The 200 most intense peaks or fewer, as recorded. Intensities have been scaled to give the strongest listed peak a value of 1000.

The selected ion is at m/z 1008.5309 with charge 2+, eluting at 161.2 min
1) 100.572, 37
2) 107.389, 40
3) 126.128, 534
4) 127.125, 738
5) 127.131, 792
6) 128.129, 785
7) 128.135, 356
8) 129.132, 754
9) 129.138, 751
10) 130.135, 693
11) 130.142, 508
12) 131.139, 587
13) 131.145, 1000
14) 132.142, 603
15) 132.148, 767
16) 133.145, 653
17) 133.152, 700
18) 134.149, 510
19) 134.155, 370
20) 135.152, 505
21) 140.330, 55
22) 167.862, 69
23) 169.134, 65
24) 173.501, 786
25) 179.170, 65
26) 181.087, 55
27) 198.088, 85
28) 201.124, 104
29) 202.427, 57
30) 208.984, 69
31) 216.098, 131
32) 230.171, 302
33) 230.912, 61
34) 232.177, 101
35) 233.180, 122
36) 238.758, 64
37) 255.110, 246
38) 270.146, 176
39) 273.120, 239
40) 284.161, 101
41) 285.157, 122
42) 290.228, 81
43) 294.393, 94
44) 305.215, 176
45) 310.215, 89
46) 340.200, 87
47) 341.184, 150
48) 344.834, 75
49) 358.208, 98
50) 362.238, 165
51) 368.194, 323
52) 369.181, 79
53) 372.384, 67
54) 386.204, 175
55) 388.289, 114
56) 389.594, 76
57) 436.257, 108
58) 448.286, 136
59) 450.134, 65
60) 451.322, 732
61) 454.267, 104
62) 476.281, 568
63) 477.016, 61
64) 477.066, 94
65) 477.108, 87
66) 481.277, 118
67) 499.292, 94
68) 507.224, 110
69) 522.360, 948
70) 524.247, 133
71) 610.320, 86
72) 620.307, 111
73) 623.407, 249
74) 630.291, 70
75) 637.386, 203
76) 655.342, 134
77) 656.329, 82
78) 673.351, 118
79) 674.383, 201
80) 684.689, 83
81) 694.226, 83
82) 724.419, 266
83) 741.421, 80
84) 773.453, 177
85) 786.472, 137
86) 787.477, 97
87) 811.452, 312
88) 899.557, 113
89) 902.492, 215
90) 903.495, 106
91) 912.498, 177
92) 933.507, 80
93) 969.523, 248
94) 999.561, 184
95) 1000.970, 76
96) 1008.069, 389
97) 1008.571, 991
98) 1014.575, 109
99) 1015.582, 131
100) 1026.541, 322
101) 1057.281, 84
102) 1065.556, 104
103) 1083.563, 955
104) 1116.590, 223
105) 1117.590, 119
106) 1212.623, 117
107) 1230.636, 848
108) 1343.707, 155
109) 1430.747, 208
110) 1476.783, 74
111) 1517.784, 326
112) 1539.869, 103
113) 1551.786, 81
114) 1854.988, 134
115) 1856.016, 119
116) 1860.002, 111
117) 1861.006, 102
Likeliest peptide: LGNTISSLFGGGTSSDAK(+304.21)
Certainty: confident, 99%
Modified residues: a TMTpro tag on K18; Elemental formula: C80[13C]7H143N21[15N]2O31; Precursor error: -1.2 ppm; Explained intensity: 68%; Neutral mass: 2015.047 Da; Stretches of unproven order: L1-N3
What each peak is:
451.322 → y1
522.360 → y2
637.386 → y3
724.419 → y4
811.452 → y5
912.498 → y6
969.523 → y7
1026.541 → y8
1083.563 → y9
1230.636 → y10
1343.707 → y11
1430.747 → y12
1517.784 → y13
285.157 → b3
386.204 → b4
499.292 → b5
673.351 → b7
933.507 → b9
1065.556 → y9-18
1212.623 → y10-18
368.194 → b4-18
369.181 → b4-17
481.277 → b5-18
655.342 → b7-18
656.329 → b7-17
358.208 → a4
198.088 → internal NT-18
201.124 → internal IS
216.098 → internal NT
255.110 → internal GNT-18
273.120 → internal GNT
305.215 → cleaved tag
126.128 → tag reporter
127.125 → tag reporter
127.131 → tag reporter
128.129 → tag reporter
128.135 → tag reporter
129.132 → tag reporter
129.138 → tag reporter
130.135 → tag reporter
130.142 → tag reporter
131.139 → tag reporter
131.145 → tag reporter
132.142 → tag reporter
132.148 → tag reporter
133.145 → tag reporter
133.152 → tag reporter
134.149 → tag reporter
134.155 → tag reporter
135.152 → tag reporter

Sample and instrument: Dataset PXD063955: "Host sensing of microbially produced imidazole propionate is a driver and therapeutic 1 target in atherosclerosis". Sample origin: Mus musculus. Digestion enzyme: trypsin. Peptides were fragmented with HCD and the spectra were recorded on Orbitrap Fusion.